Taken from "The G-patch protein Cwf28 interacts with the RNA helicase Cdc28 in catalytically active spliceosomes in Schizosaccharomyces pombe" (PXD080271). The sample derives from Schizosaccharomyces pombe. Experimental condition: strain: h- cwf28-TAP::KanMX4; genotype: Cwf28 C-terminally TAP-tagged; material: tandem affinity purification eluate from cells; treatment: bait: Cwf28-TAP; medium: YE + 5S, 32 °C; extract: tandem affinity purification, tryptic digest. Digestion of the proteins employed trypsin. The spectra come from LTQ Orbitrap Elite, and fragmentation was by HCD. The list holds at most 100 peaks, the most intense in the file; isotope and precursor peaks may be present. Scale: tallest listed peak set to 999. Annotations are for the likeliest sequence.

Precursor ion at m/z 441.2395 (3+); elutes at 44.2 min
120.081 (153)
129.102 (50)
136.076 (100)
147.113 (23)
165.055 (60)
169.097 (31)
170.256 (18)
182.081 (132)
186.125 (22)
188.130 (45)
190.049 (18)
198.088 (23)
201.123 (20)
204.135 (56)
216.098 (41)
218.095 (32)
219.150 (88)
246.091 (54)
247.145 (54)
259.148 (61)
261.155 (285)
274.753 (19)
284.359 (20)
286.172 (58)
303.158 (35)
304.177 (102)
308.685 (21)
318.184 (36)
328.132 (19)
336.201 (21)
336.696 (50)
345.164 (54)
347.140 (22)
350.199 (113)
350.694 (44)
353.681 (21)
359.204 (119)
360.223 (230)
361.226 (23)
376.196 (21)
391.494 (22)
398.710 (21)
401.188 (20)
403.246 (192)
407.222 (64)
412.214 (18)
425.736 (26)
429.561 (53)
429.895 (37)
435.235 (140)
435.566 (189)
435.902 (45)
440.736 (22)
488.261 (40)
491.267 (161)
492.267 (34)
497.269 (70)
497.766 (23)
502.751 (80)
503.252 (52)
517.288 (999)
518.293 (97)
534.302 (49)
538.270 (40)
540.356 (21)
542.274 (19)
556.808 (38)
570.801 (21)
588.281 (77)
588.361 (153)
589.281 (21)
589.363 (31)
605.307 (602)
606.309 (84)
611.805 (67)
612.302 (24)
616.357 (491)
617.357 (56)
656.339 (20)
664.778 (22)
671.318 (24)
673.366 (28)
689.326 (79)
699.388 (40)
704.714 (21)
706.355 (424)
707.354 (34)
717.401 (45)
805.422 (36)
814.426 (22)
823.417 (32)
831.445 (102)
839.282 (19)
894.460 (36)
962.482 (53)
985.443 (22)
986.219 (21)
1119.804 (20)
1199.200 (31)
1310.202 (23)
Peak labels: y1 147.113; y2 204.135; y3 261.155; y4 360.223; y5 491.267; y6 605.307; y6++ 303.158; y7 706.355; y7++ 353.681; y8 805.422; b2 304.177; b3 403.246; b4 517.288; b4++ 259.148; b5 616.357; b5++ 308.685; b6 717.401; b6++ 359.204; b7 831.445; b8 962.482; y1-H2O 129.102; y2-H2O 186.125; y6-NH3 588.281; y7-NH3 689.326; y7-NH3++ 345.164; b6-H2O 699.388; b6-H2O++ 350.199; b6-NH3++ 350.694; b7-NH3 814.426; b7-H2O++ 407.222; a5 588.361; precursor-H2O+++ 435.235; precursor-NH3+++ 435.566; int(TN-H2O) 198.088; int(VT) 201.123; int(TN) 216.098; int(NM-CO) 218.095; int(FV-CO) 219.150; int(NM) 246.091; int(FV) 247.145; int(TNM) 347.140; imm F 120.081; y4 M+1 361.226; precursor-NH3+++ M+1 435.902; y5 M+1 492.267; b4 M+1 518.293; y6-NH3 M+1 589.281; a5 M+1 589.363; y6 M+1 606.309; b5 M+1 617.357; y7 M+1 707.354
Peptide call: RFVNVTNMVGGK
Estimated probability: 99%
Molecular formula: C57H96N18O16S; Monoisotopic mass: 1320.6972 Da; Error: -0.4 ppm; Intensity explained: 78%; Protein match: Small ribosomal subunit protein eS30A (rps3001, P0CT62); Organism: Schizosaccharomyces pombe; Residues whose order the peaks leave open: R1-F2